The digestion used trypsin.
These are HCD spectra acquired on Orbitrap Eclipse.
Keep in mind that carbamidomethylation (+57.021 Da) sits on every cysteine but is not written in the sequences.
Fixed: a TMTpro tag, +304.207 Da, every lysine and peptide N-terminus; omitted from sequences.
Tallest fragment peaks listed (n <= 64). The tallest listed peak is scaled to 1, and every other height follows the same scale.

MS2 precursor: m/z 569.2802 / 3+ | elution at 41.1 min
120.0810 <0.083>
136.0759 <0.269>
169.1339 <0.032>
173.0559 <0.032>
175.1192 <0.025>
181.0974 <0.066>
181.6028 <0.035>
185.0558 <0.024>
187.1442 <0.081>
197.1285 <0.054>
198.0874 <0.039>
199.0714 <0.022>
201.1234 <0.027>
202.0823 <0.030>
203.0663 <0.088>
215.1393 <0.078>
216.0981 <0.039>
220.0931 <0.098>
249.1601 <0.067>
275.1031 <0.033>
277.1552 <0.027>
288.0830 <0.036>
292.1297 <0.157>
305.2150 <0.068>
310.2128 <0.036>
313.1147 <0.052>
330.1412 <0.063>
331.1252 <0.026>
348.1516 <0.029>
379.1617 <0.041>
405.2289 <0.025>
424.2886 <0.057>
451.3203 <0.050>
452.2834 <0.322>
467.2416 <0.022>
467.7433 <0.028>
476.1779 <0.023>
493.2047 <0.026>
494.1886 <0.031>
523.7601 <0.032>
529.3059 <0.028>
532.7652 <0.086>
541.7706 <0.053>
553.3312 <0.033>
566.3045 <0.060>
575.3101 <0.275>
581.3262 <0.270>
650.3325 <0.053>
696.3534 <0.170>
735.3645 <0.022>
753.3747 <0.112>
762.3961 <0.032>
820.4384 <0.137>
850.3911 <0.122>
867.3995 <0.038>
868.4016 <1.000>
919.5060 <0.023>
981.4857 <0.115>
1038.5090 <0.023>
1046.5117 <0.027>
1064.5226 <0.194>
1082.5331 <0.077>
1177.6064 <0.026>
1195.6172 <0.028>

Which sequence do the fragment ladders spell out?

Converting the precursor at m/z 569.2802 (3+) to neutral mass gives 1704.819 Da.

b ladder from the N-terminus, baseline proton = 1.007:
b1 452.2834: +451.2761 = F with the terminal +304.21
b2 581.3262: +129.0428 = E
b3 696.3534: +115.0272 = D
b4 753.3747: +57.0213 = G
b5 868.4016: +115.0269 = D
b6 981.4857: +113.0841 = L/I
b7 1082.5331: +101.0474 = T
b8 1195.6172: +113.0841 = L/I
From the last b ion to the whole peptide (MH+, less water): 492.20 = a gap of unknown composition

The steps fix FEDGDLTL<gap 492.20>, where a mass stands for residues that they leave open. Read L as L or I.

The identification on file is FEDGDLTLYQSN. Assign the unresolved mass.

Gap 492.20 -> YQSN (492.197)
The whole peptide comes to 1704.817 Da, against 1704.819 measured.

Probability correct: 0.99
Fragment matches:
| m/z | ion |
|---|---|
| 220.0931 | y_2 |
| 348.1516 | y_3 |
| 452.2834 | b_1 |
| 581.3262 | b_2 |
| 696.3534 | b_3 |
| 753.3747 | b_4 |
| 868.4016 | b_5 |
| 981.4857 | b_6 |
| 1082.5331 | b_7 |
| 1195.6172 | b_8 |
| 202.0823 | y_2-H2O |
| 203.0663 | y_2-NH3 |
| 330.1412 | y_3-H2O |
| 331.1252 | y_3-NH3 |
| 493.2047 | y_4-H2O |
| 494.1886 | y_4-NH3 |
| 735.3645 | b_4-H2O |
| 850.3911 | b_5-H2O |
| 1064.5226 | b_7-H2O |
| 1177.6064 | b_8-H2O |
| 424.2886 | a_1 |
| 553.3312 | a_2 |
| 173.0559 | int. DG |
| 187.1442 | int. LT-CO |
| 197.1285 | int. LT-H2O |
| 198.0874 | int. QS-H2O |
| 215.1393 | int. LT |
| 216.0981 | int. QS |
| 249.1601 | int. LY-CO |
| 277.1552 | int. LY |
| 288.0830 | int. DGD |
| 292.1297 | int. YQ |
| 379.1617 | int. YQS |
| 120.0810 | imm(F) |
| 136.0759 | imm(Y) |
| 305.2150 | intact tag |